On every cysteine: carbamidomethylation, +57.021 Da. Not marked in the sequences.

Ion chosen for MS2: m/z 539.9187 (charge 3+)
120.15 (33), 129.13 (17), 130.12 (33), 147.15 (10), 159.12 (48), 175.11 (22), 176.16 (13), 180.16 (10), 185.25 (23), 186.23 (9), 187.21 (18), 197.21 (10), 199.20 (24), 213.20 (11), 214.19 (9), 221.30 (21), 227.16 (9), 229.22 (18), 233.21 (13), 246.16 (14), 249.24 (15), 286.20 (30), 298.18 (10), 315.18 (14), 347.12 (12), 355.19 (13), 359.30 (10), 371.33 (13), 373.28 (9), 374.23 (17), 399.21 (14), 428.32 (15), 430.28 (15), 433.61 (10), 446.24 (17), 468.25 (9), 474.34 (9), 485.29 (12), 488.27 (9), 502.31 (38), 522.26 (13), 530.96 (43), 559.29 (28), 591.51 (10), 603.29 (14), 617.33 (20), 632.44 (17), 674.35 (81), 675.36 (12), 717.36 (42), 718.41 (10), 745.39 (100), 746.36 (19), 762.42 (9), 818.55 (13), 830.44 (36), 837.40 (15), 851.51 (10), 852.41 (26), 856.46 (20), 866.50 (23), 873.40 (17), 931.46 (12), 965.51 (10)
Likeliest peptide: IGDLCWQAGDQQAR
Confidence: very strong
Mods: only the fixed ones
Elemental formula: C67H104N22O23S
Mass error: -1.4 ppm
Precursor neutral mass: 1616.734 Da
Order taken from the database: I1-D3, W6-A8
Peak identities: 175.11 is y_1, 246.16 is y_2, 374.23 is y_3, 502.31 is y_4, 617.33 is y_5, 674.35 is y_6, 286.20 is b_3, 399.21 is b_4, 559.29 is b_5, 485.29 is y_4-NH3, 717.36 is a_6, 428.32 is b_7-H2O 2+ or y_8-H2O 2+, 745.39 is y_7 or b_6, 873.40 is y_8 or b_7, 159.12 is imm(W), 675.36 is y_6 iso1

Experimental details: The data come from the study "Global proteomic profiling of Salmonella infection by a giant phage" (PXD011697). Sample details: organism: Salmonella enterica serovar Typhimurium; material: cells; medium: M9CA medium with glucose. Proteolytic enzyme: trypsin. Note that the instrument was Orbitrap Fusion Lumos. Expect fragment mass errors of up to 0.5 m/z.